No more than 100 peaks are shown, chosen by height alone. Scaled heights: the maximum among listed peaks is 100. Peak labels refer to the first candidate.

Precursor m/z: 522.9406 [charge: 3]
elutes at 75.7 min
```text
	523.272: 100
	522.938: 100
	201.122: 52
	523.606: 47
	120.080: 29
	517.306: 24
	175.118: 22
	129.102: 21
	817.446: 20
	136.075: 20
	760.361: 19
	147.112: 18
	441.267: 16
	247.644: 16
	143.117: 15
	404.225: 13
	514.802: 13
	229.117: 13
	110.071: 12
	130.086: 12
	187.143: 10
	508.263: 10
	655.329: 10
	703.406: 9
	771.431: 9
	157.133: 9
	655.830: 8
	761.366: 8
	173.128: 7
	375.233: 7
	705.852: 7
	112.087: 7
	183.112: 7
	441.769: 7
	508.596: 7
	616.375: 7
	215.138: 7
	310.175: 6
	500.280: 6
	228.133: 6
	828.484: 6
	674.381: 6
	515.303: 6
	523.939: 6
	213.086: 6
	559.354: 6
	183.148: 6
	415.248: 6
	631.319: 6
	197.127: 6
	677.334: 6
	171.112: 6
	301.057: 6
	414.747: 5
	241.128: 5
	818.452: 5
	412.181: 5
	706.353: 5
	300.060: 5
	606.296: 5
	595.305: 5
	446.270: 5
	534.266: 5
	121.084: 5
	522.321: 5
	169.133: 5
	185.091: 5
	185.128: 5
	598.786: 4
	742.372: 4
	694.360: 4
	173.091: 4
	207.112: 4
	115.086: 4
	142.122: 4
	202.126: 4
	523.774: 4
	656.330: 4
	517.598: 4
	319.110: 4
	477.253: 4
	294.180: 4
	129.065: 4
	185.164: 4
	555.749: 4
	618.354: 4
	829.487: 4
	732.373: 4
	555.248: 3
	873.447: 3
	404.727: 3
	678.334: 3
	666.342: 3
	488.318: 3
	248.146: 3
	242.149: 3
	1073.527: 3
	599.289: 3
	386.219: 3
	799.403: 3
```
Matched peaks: 175.118 y1 +R; 247.644 y3 2+ +YR; 694.360 y5 +AE; 404.225 y6 2+ +I; 534.266 y8 2+ +ME; 598.786 y9 2+ +E; 655.329 y10 2+ +L; 500.280 b4; 631.319 b5 +M; 760.361 b6 +E; 873.447 b7 +I; 1073.527 b9 +AE; 477.253 y3-NH3; 606.296 y4-NH3; 677.334 y5-NH3; 241.128 b2-NH3; 732.373 a6; 522.938 precursor 3+; 112.087 imm R-NH3; 136.075 imm Y; 248.146 y3 2+ isotope; 404.727 y6 2+ isotope; 523.272 precursor 3+ isotope; 523.606 precursor 3+ 2nd isotope; 523.939 precursor 3+ 3rd isotope; 599.289 y9 2+ isotope; 655.830 y10 2+ isotope; 656.330 y10 2+ 2nd isotope; 678.334 y5-NH3 isotope; 761.366 b6 isotope
Possible peptides: {"TRLEMEIAEYRR": "99%"}
Error: +1.0 ppm
Bonds covered: 8 of 11

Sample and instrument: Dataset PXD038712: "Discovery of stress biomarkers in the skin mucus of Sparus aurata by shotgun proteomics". The sample originates from Sparus aurata. Sample details: material: skin mucus; treatment: hypoxia. Digestion was done with trypsin. Data acquired on Q Exactive.